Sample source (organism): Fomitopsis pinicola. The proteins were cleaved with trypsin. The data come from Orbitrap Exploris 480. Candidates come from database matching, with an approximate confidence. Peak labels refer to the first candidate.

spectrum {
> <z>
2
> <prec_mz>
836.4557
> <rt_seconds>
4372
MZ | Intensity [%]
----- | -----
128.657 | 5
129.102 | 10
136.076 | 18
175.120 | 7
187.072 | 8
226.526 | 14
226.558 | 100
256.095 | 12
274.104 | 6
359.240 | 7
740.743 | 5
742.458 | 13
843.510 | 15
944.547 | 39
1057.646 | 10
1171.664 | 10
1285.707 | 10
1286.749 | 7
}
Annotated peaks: {"y1": 175.120, "y3": 359.240, "y7": 742.458, "y8": 843.510, "y9": 944.547, "y10": 1057.646, "y11": 1171.664, "y12": 1285.707, "b2": 187.072, "b3": 274.104, "b3-H2O": 256.095}
Best match: DASLNNLTTAQIAAIR
Confidence in the match: 99%
Chemical formula: C70H122N22O25
Theoretical neutral mass: 1670.8951 Da
Mass error: +1.0 ppm
Bonds covered: 10 of 15
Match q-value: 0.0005
Source protein: Peptidase M20 dimerisation domain-containing protein (FOMPIDRAFT_1029237, S8EDK5)
Precursor neutral mass: 1670.897 Da
Cleavage: one end was not made by the enzyme